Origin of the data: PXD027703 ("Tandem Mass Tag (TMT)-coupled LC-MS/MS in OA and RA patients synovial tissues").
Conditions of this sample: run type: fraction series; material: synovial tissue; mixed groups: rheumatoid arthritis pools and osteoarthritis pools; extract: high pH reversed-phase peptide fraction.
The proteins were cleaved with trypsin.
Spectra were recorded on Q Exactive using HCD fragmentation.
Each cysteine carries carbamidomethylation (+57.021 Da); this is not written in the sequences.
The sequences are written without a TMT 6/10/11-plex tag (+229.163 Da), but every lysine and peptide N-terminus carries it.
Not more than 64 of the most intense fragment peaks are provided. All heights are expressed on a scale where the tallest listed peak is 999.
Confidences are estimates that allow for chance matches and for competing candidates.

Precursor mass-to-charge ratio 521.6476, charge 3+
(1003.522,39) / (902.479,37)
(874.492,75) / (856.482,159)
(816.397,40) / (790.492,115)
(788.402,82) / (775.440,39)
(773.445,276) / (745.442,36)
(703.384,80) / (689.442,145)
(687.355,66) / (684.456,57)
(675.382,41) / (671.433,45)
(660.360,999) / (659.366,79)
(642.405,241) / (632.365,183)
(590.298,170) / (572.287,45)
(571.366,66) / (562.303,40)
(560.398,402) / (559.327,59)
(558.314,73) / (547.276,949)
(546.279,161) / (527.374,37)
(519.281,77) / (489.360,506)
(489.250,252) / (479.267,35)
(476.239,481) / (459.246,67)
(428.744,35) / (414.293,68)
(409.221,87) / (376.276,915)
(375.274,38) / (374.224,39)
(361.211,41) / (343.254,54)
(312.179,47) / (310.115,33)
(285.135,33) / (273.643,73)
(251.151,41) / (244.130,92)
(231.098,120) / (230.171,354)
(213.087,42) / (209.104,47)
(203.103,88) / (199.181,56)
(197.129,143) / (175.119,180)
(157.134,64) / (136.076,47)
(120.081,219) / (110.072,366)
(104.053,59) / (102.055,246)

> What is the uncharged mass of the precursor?
First m/z − 1.00728, then × 3: 1561.921 Da.

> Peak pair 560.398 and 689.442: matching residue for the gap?
The interval measures 129.044 and matches glutamate (E), residue mass 129.043.

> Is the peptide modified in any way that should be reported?
No, nothing to report.

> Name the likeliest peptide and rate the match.
  MDAILTEAIK	99%

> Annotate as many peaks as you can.
mz,ion
376.276,y1
489.360,y2
560.398,y3
689.442,y4
790.492,y5
361.211,b1
476.239,b2
547.276,b3
660.360,b4
773.445,b5
874.492,b6
671.433,y4-18
856.482,b6-18
519.281,a3
632.365,a4
203.103,TE-28 internal
213.087,TE-18 internal
231.098,TE internal
102.055,imm E
104.053,imm M
230.171,cleaved tag
Likely interfering peptide: LALDMEIHAYR (3+), giving y1 175.119, y3 409.221, b2 414.293, b3 527.374, y4 546.279, b4 642.405, y5 659.366, y6 788.402